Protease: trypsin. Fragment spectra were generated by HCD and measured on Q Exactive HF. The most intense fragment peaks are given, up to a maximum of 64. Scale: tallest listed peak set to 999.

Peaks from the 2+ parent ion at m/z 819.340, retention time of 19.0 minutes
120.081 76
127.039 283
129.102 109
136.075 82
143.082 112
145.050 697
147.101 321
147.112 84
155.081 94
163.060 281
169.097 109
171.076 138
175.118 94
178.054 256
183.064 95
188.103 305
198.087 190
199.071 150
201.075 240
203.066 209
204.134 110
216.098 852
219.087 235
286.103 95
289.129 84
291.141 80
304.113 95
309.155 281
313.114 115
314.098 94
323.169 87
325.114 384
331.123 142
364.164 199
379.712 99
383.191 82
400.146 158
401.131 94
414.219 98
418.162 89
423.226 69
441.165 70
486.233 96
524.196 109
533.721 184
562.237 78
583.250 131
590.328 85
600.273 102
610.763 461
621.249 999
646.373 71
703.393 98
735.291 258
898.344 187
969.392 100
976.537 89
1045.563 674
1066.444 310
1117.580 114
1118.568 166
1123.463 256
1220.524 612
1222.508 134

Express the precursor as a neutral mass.
Taking the proton mass 1.00728 off the m/z and then multiplying by 2 gives 1636.665 Da.

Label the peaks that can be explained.
147.112 = y1 +K | 204.134 = y2 +G | 364.164 = y3 +C[+57.0215] | 524.196 = y4 +C[+57.0215] | 621.249 = y5 +P | 735.291 = y6 +N | 969.392 = y8 +AY | 1066.444 = y9 +P | 533.721 = y9^2 | 1123.463 = y10 +G | 562.237 = y10^2 | 1220.524 = y11 +P | 610.763 = y11^2 | 216.098 = b2 +NT | 331.123 = b3 +D | 418.162 = b4 +S | 129.102 = y1-H2O | 441.165 = y7-NH3^2 | 198.087 = b2-H2O | 199.071 = b2-NH3 | 313.114 = b3-H2O | 314.098 = b3-NH3 | 400.146 = b4-H2O | 401.131 = b4-NH3 | 188.103 = a2 | 155.081 = internal PG | 169.097 = internal PA | 203.066 = internal DS | 286.103 = internal TDS-H2O | 304.113 = internal TDS | 323.169 = internal PGPA | 486.233 = internal PGPAY | 136.075 = immonium Y

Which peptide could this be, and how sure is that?
NTDSPGPAYNPC[+57.0215]C[+57.0215]GK, 0.99

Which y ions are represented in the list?
y1, y2, y3, y4, y5, y6, y8, y9, y10 and y11.

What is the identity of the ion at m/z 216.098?
m/z 216.098, ion b2, the first 2 residues (NT), charge 1+.

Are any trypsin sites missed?
Zero.